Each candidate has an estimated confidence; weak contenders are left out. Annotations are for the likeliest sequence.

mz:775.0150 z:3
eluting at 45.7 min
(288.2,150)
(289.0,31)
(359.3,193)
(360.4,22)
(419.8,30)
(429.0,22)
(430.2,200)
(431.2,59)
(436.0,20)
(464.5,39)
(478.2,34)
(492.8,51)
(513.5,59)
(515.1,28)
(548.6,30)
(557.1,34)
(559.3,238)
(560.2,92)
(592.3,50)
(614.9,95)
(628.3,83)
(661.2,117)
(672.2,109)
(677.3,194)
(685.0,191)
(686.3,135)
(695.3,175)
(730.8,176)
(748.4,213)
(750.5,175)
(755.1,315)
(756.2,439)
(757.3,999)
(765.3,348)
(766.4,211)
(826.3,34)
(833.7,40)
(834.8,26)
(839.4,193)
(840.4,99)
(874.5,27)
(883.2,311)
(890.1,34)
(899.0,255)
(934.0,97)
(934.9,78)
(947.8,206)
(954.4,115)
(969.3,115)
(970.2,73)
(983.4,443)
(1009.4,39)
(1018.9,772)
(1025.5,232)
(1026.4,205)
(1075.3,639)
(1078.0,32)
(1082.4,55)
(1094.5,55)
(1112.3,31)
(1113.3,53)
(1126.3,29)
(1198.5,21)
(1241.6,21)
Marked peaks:
| m/z | ion |
|---|---|
| 288.2 | y(2)+ +IR |
| 359.3 | y(3)+ +A |
| 430.2 | y(4)+ +A |
| 559.3 | y(5)+ +E |
| 1082.4 | y(9)+ |
| 839.4 | b(5)+ |
| 954.4 | b(6)+ +D |
| 1025.5 | b(7)+ +A |
| 1241.6 | b(9)+ +SE |
| 826.3 | b(12)++ +DS(ph)Q |
| 883.2 | b(13)++ +L |
| 947.8 | b(14)++ +E |
| 983.4 | b(15)++ +A |
| 1018.9 | b(16)++ +A |
| 1075.3 | b(17)++ +I |
| 492.8 | y(9)-H3PO4++ |
| 750.5 | y(14)-H3PO4++ |
| 628.3 | b(4)-H3PO4+ |
| 1094.5 | b(8)-H2O+ |
| 934.0 | b(15)-H3PO4++ |
| 969.3 | b(16)-H3PO4++ |
| 1009.4 | b(16)-H2O++ |
| 360.4 | y(3)+ 13C |
| 431.2 | y(4)+ 13C |
| 560.2 | y(5)+ 13C |
| 840.4 | b(5)+ 13C |
First choice: (tmt)-SES(ph)LIDASEDS(ph)QLEAAIR
ID confidence: 0.60
Runners-up: (tmt)-S(ph)ESLIDASEDS(ph)QLEAAIR 0.35
Precursor neutral mass: 2322.023 Da

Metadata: The sample material stems from Homo sapiens. The sample: strain: ALL-5 primary acute lymphoblastic leukemia cells; material: cells (G1 phase, elutriated); health: acute lymphoblastic leukemia; medium: Iscove's Modified Dulbecco's Medium with supplements; extract: phosphopeptide enriched (TiO2 and Fe-NTA). Proteolysis was carried out with trypsin. The peptides were measured on Orbitrap Fusion Lumos. Fragment m/z values are accurate only to about 0.5.